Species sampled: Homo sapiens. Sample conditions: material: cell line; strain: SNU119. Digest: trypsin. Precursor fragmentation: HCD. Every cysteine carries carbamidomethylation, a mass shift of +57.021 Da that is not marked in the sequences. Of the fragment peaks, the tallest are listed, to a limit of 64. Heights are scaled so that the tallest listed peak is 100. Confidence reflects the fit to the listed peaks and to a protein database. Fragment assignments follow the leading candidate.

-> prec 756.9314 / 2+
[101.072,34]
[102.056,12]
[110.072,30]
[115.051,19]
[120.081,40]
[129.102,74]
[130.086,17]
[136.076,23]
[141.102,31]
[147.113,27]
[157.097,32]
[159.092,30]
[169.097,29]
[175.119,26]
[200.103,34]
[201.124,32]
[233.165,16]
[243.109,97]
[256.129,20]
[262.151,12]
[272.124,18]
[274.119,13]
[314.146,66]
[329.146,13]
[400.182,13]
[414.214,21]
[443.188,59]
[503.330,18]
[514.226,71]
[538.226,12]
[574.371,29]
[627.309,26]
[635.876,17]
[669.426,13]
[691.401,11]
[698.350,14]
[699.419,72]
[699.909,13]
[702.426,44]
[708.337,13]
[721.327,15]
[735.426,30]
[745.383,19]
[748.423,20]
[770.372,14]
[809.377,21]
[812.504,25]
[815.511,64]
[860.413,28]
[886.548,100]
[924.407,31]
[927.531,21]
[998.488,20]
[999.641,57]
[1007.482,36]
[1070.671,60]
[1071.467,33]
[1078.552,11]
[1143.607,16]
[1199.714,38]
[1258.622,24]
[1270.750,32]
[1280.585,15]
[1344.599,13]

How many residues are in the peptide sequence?
Length: 14 residues.

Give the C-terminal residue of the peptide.
Lysine (K).

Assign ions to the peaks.
147.113 [y1 +K]; 503.330 [y4 +SLR]; 574.371 [y5 +A]; 702.426 [y6 +Q]; 815.511 [y7 +L]; 886.548 [y8 +A]; 999.641 [y9 +L]; 1070.671 [y10 +A]; 1199.714 [y11 +E]; 1270.750 [y12 +A]; 635.876 [y12(2+)]; 699.909 [y13(2+) +Q]; 115.051 [b1 +[+43.0058]-A]; 243.109 [b2 +Q]; 314.146 [b3 +A]; 443.188 [b4 +E]; 514.226 [b5 +A]; 627.309 [b6 +L]; 698.350 [b7 +A]; 129.102 [y1-H2O]; 130.086 [y1-NH3]; 691.401 [y13-NH3(2+)]; 748.423 [precursor-NH3(2+)]; 200.103 [int(QA)]; 201.124 [int(SL)]; 272.124 [int(AEA)]; 329.146 [int(QAE)]; 400.182 [int(QAEA)]; 101.072 [immonium Q]; 102.056 [immonium E]

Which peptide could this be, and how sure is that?
1. [+43.0058]-AQAEALALQASLRK - 99%